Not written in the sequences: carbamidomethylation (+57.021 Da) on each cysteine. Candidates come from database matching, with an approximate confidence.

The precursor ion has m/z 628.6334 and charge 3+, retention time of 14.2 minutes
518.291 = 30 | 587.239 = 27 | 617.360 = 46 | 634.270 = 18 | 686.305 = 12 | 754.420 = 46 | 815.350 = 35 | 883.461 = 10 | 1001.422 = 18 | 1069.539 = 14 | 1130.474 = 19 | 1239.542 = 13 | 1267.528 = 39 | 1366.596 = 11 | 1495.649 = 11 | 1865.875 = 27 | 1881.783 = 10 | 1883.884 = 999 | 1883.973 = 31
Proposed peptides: {"AERDDVEWEHVELTR": 0.99}
Modifications: none
Formula: C80H122N24O29
Monoisotopic mass: 1882.8810 Da
Precursor mass error: -1.4 ppm
Protein: Uncharacterized protein (Amuc_0570, B2UPD0)
Organism: Akkermansia muciniphila
Precursor neutral mass: 1882.878 Da
Explained peaks:
518.291 = 30 y4 | 587.239 = 27 b5 | 617.360 = 46 y5 | 634.270 = 18 b10²⁺ | 686.305 = 12 b6 | 754.420 = 46 y6 | 815.350 = 35 b7 | 883.461 = 10 y7 | 1001.422 = 18 b8 | 1069.539 = 14 y8 | 1130.474 = 19 b9 | 1239.542 = 13 a10 | 1267.528 = 39 b10 | 1366.596 = 11 b11 | 1495.649 = 11 b12 | 1865.875 = 27 unassigned | 1881.783 = 10 unassigned | 1883.884 = 999 parent | 1883.973 = 31 unassigned

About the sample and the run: The biological source of the sample is Akkermansia muciniphila ATCC BAA-835. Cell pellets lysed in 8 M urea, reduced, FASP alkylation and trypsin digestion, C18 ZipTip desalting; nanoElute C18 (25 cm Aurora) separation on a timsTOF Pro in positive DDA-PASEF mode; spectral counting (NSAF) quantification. Sample conditions: strain: ATCC BAA-835; treatment: monoculture; medium: BHI base medium; material: cell pellet; time: 24 h. Proteolytic enzyme: trypsin. Run on timsTOF Pro.